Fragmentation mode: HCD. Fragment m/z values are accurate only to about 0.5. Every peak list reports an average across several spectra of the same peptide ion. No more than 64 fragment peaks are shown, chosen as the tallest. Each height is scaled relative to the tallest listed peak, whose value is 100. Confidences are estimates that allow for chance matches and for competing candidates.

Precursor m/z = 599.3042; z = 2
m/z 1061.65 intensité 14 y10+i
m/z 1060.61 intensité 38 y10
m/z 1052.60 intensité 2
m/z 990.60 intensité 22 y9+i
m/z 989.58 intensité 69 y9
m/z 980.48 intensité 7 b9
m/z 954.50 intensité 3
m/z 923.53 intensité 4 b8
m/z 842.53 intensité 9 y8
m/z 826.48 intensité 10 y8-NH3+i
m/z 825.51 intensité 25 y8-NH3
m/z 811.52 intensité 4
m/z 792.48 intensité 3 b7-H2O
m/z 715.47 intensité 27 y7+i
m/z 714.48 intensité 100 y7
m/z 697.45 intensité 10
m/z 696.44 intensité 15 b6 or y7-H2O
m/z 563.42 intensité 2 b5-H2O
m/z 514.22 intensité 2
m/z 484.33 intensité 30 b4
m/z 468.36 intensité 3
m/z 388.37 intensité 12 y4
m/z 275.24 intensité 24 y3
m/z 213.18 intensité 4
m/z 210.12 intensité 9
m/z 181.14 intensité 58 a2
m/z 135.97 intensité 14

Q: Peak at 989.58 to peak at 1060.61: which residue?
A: The peaks are 71.03 apart, matching alanine (A) with residue mass 71.04.

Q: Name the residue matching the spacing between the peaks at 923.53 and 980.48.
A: Spacing 56.95 -> glycine (G), residue mass 57.02.

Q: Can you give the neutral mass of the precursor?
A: From (m/z − 1.00728) × 2 we get 1196.594 Da.

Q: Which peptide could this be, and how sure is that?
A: HAFQPDNLGAK
Match confidence: almost certain

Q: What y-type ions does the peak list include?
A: y3, y4, y7, y8, y9 and y10.